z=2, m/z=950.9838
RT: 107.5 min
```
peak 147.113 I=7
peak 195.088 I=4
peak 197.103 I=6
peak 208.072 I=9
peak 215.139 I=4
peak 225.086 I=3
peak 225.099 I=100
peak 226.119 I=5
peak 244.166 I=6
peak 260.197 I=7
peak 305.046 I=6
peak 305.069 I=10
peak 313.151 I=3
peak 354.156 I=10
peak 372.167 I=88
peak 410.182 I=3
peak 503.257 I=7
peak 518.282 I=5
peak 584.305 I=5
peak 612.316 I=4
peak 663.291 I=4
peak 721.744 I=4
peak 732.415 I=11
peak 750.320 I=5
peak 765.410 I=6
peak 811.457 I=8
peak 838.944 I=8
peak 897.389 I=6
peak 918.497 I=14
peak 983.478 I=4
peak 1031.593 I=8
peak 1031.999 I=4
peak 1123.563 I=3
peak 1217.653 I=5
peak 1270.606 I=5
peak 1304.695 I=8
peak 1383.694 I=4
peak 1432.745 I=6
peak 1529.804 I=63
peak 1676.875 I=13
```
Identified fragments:
147.11	y1 +K
260.20	y2 +L
518.28	y4 +EE
732.42	y6 +TI
918.50	y7 +W
1217.65	y9 +WL
1304.70	y10 +S
1432.75	y11 +Q
1529.80	y12 +P
765.41	y12++
1676.88	y13 +F
838.94	y13++
225.10	b2 +SH
372.17	b3 +F
983.48	b8
1270.61	b10 +WT
1383.69	b11 +I
354.16	b3-H2O
197.10	a2
215.14	TI internal
226.12	PQ internal
313.15	PQS internal
612.32	PQSWL internal
First choice: SHFPQSWLWTIEELK
Probability correct: 99%
Other candidates: none
Mods: none
Chemical formula: C91H129N21O24
Precursor error: +0.6 ppm
Bond coverage: 11 of 14
Protein match: Complement C3 (C3, P01027)
Location: 765-779
Taxon: Mus musculus
Measured neutral mass: 1899.953 Da
Stretches of unproven order: S1-H2, W7-L8

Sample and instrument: Origin (species): Mus musculus. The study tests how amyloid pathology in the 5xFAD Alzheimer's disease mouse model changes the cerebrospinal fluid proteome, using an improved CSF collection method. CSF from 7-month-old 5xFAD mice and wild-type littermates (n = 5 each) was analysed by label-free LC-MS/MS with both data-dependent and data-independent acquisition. Experimental condition: material: cerebrospinal fluid. Proteolysis: trypsin. Recorded with HCD fragmentation (instrument: Q Exactive HF).